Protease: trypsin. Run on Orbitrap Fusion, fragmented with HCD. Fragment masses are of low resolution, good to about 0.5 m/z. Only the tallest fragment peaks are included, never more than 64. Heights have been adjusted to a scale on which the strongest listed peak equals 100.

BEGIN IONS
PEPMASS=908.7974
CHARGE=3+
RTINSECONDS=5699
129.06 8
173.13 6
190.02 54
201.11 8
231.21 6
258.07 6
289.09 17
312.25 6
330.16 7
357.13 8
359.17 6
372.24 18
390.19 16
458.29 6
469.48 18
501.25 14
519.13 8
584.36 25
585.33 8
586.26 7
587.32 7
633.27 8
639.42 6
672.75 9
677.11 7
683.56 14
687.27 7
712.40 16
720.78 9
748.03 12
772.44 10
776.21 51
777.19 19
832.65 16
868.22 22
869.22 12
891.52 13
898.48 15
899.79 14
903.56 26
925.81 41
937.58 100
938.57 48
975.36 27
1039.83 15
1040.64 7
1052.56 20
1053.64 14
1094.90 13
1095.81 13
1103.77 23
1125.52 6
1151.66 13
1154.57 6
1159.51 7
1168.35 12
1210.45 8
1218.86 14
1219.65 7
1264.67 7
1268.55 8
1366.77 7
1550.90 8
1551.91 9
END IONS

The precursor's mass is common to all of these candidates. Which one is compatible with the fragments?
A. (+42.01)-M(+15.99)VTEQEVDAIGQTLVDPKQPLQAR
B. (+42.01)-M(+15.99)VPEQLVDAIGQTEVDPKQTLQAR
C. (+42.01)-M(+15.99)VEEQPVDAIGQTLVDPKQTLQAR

(+42.01)-M(+15.99)VTEQEVDAIGQTLVDPKQPLQAR, option A.

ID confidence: 99%
Identified fragments: 584.36 = y5, 712.40 = y6, 937.58 = y8, 469.48 = y8++, 1052.56 = y9, 1151.66 = y10, 1264.67 = y11, 683.56 = y12++, 1550.90 = y14, 832.65 = y15++, 868.22 = y16++, 925.81 = y17++, 975.36 = y18++, 1039.83 = y19++, 1103.77 = y20++, 1168.35 = y21++, 1218.86 = y22++, 190.02 = b1, 289.09 = b2, 390.19 = b3, 519.13 = b4, 357.13 = y3-NH3, 372.24 = b3-H2O, 501.25 = b4-H2O, 776.21 = b6 or y14++, 585.33 = y5 isotope, 938.57 = y8 isotope, 1053.64 = y9 isotope, 1551.91 = y14 isotope